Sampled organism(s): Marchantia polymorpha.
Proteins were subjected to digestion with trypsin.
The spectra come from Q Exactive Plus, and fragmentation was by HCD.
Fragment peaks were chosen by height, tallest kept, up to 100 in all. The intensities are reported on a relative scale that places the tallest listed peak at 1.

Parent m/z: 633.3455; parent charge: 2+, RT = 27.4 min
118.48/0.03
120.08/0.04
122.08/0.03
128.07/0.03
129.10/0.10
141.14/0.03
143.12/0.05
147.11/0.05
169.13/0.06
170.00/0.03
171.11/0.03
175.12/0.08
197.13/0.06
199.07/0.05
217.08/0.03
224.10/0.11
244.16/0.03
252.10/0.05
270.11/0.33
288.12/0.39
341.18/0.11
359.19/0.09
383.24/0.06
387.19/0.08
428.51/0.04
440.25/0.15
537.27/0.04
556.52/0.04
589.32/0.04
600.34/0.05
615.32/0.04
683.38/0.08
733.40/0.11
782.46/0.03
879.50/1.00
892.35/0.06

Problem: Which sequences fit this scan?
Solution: ESAVPVTAQHVK
Match confidence: very strong

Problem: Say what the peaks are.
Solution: 129.10 is y1-H2O | 143.12 is internal-AV-CO | 147.11 is y1 | 169.13 is internal-VP-CO | 171.11 is internal-AV | 197.13 is internal-VP | 199.07 is b2-H2O | 217.08 is b2 | 270.11 is b3-H2O | 288.12 is b3 | 359.19 is a4 | 383.24 is y3 | 387.19 is b4 | 440.25 is y8++ | 683.38 is y6 | 879.50 is y8

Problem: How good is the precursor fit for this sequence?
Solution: The calculated m/z comes out at 633.3461, for an error of -0.9 ppm.